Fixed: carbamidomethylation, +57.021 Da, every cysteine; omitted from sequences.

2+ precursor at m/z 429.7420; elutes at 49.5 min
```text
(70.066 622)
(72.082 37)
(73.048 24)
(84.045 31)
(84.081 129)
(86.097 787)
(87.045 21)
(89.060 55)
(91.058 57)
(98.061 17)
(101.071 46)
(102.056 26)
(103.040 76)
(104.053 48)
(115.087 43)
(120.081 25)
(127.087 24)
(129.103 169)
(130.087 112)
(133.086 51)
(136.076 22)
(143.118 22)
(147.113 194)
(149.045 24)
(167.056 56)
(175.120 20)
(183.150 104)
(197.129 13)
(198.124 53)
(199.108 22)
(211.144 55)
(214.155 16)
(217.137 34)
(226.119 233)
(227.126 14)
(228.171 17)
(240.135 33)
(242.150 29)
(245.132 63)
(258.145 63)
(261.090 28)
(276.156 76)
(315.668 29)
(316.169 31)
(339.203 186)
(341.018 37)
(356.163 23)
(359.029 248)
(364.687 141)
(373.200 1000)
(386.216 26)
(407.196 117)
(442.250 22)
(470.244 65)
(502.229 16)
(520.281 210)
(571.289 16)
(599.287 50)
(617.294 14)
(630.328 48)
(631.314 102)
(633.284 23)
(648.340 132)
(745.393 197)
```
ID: LPQLMEK, confident
Precursor mass error: +1.6 ppm; Share of listed intensity explained: 82%; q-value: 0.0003; Neutral mass: 857.469 Da; Stretches of unproven order: none
Assigned peaks: {"373.200": "y6++", "86.097": "imm L/I", "70.066": "imm P", "226.119": "int PQ", "520.281": "y4", "745.393": "y6", "147.113": "y1", "339.203": "b3", "129.103": "y1-H2O", "364.687": "y6-NH3++", "648.340": "y5", "84.081": "imm K-NH3", "407.196": "y3", "130.087": "y1-NH3", "183.150": "a2", "631.314": "y5-NH3", "276.156": "y2", "470.244": "int PQLM", "245.132": "int LM", "258.145": "y2-H2O", "211.144": "b2", "198.124": "int PQ-CO", "599.287": "int PQLME", "630.328": "y5-H2O", "104.053": "imm M", "101.071": "imm Q", "217.137": "int LM-CO", "84.045": "imm E-H2O", "315.668": "y5-H2O++", "242.150": "int QL", "261.090": "int ME", "102.056": "imm E", "214.155": "int QL-CO"}

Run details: This sample is of Segatella baroniae B14 origin. Sample details: strain: B14; material: cells; medium: M2-B. Proteins were cut into peptides with trypsin. Acquisition: HCD on Q Exactive HF.